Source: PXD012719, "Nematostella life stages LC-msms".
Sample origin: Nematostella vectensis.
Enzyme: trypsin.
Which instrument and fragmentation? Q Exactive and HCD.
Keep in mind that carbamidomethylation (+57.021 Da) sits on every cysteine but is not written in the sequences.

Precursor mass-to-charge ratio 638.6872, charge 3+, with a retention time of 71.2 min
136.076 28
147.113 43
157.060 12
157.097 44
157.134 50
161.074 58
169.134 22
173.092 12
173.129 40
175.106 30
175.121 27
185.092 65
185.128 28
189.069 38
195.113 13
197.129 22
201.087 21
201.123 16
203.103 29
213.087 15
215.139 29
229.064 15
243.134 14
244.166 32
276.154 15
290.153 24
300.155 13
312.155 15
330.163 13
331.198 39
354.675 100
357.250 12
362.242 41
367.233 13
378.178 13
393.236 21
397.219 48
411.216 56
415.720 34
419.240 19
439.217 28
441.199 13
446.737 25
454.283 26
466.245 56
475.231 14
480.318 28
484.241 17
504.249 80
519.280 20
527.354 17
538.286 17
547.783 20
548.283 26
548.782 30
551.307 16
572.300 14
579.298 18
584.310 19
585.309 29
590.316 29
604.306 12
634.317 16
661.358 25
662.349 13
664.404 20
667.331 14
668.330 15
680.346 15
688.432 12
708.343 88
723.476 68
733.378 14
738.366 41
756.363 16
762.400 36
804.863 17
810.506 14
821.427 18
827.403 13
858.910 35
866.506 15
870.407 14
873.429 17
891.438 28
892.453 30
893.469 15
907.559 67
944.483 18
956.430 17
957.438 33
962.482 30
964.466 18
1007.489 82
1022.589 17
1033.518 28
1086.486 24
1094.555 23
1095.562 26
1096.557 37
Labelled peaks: 147.113 -> y1+, 244.166 -> y2+, 357.250 -> y3+, 527.354 -> y5+, 723.476 -> y7+, 362.242 -> y7++, 810.506 -> y8+, 907.559 -> y9+, 454.283 -> y9++, 1022.589 -> y10+, 393.236 -> b3+, 579.298 -> b5+, 290.153 -> b5++, 708.343 -> b6+, 354.675 -> b6++, 821.427 -> b7+, 411.216 -> b7++, 446.737 -> b8++, 1007.489 -> b9+, 504.249 -> b9++, 551.307 -> a5+, 680.346 -> a6+, 300.155 -> int. IAD, 367.233 -> int. PVGL, 480.318 -> int. PVGLL
Hits:
* RVHGEEIADPSPVGLLPK	near certain
Modifications: none
Formula: C85H140N24O26
Theoretical neutral mass: 1913.0371 Da
Intensity explained: 34%
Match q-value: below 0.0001
From protein: phosphoenolpyruvate carboxykinase (GTP) (NEMVEDRAFT_v1g166166, A7S416)
Position in protein: 535-552
Organism: Nematostella vectensis
Residues the ladder does not order: R1-H3, G4-E5, P12-V13, G14-L15